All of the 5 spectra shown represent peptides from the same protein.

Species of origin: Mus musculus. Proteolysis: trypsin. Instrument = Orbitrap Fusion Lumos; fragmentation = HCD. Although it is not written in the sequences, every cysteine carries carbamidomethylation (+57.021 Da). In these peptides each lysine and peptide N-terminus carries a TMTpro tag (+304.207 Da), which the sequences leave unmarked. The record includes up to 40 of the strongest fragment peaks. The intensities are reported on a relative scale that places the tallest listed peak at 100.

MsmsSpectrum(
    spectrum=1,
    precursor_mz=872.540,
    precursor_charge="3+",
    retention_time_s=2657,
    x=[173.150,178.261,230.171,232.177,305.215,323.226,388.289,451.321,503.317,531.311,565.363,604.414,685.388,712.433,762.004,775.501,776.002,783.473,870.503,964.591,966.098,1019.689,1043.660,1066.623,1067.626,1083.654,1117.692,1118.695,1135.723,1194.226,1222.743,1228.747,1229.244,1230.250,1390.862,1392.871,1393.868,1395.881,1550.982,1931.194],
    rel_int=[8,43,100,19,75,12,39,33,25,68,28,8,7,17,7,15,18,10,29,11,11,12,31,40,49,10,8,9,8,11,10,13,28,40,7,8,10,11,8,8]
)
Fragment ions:
y1 451.321
y2 565.363
y3 712.433
y4 783.473
y5 870.503
y7 1066.623
b2 531.311
b4 685.388
b5 1117.692
b6 2+ 775.501
a2 503.317
internal PGKK 1019.689
whole tag 305.215
b6 2+ M+1 776.002
y7 M+1 1067.626
b5 M+1 1118.695
Best match: PEPGKKPVSAFNK
How sure: almost certain, 99%

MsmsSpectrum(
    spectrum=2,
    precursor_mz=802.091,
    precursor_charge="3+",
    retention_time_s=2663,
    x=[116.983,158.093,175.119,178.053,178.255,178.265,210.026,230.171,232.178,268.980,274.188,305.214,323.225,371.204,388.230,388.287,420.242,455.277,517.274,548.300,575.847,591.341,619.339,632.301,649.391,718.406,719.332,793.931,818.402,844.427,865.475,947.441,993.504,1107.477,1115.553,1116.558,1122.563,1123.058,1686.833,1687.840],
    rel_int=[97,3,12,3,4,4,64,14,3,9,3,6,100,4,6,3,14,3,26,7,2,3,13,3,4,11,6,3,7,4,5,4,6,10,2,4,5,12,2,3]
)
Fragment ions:
y1 175.119
y2 274.188
y3 388.230
y4 517.274
y5 632.301
y6 719.332
y7 818.402
y8 947.441
y9 1107.477
y11 1686.833
b1 420.242
b2 548.300
b3 619.339
b4 718.406
b5 865.475
b6 2+ 649.391
b8 2+ 793.931
y1-NH3 158.093
y3-NH3 371.204
a3 591.341
whole tag 305.214
y11 M+1 1687.840
Best match: DQAVFKCEVSDENVR
How sure: almost certain, 99%

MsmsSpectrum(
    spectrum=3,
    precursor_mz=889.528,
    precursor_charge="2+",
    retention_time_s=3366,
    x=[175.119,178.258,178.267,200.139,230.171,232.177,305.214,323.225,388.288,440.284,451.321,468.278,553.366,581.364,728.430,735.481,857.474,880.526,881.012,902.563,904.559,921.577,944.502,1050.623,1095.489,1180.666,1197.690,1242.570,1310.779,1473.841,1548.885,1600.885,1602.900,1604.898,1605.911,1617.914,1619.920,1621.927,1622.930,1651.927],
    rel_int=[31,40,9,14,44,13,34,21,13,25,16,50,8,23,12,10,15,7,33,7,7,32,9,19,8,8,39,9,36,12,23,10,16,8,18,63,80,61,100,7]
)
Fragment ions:
y1 175.119
y4 735.481
y6 921.577
y7 1050.623
y8 1197.690
y9 1310.779
b1 468.278
b2 581.364
b3 728.430
b4 857.474
b5 944.502
y6-NH3 904.559
y8-NH3 1180.666
a1 440.284
a2 553.366
parent-H2O 2+ 880.526
parent-NH3 2+ 881.012
whole tag 305.214
Best match: YIFESVGAKR
How sure: almost certain, 99%

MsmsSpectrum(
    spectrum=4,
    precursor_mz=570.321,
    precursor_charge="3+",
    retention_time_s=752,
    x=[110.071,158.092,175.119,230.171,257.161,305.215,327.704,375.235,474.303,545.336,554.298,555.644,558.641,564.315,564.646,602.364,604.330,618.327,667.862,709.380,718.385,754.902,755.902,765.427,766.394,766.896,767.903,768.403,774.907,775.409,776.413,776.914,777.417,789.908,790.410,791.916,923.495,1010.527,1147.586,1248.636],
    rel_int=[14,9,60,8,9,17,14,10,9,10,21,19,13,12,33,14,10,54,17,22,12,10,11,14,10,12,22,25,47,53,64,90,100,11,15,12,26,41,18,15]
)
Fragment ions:
y1 175.119
y3 375.235
y4 474.303
y5 602.364
y6 765.427
y8 923.495
y9 1010.527
y10 1147.586
y11 1248.636
b7 2+ 554.298
b8 2+ 618.327
b9 2+ 667.862
b10 2+ 718.385
y1-NH3 158.092
y2-NH3 257.161
b2-NH3 545.336
b10-H2O 2+ 709.380
parent-H2O 3+ 564.315
parent-NH3 3+ 564.646
imm(H) 110.071
whole tag 305.215
Best match: RTHSGTYQVTVR
How sure: almost certain, 99%

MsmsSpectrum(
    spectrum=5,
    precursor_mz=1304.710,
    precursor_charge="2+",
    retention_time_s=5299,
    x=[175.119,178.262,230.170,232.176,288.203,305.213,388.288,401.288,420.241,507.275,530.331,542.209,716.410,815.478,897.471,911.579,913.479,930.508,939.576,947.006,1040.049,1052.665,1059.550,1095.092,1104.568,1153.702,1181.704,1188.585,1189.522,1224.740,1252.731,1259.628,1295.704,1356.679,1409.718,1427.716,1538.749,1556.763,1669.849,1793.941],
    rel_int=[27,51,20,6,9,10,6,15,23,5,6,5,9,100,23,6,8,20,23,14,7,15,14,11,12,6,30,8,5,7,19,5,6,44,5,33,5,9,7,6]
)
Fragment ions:
y1 175.119
y2 288.203
y3 401.288
y4 530.331
y5 716.410
y6 815.478
y7 930.508
y8 1059.550
y9 1188.585
y10 1259.628
y11 1356.679
y12 1427.716
y13 1556.763
y14 1669.849
y16 2+ 1095.092
b1 420.241
b2 507.275
b3 939.576
b4 1052.665
b5 1181.704
b6 1252.731
b11 1793.941
b11 2+ 897.471
b12 2+ 947.006
b13 2+ 1040.049
b14 2+ 1104.568
y7-NH3 913.479
y12-H2O 1409.718
y13-H2O 1538.749
a3 911.579
a5 1153.702
a6 1224.740
parent-H2O 2+ 1295.704
internal PAEED 542.209
whole tag 305.213
Best match: DSKLEAPAEEDVWEILR
How sure: almost certain, 99%

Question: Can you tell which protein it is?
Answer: Myosin-binding protein C, cardiac-type (Mybpc3, O70468).

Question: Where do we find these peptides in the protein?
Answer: PEPGKKPVSAFNK (2-14), DSKLEAPAEEDVWEILR (306-322), YIFESVGAKR (406-415), DQAVFKCEVSDENVR (556-570), RTHSGTYQVTVR (1033-1044).

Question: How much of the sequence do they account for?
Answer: The peptides include 67 of the 1270 residues of the protein (5%).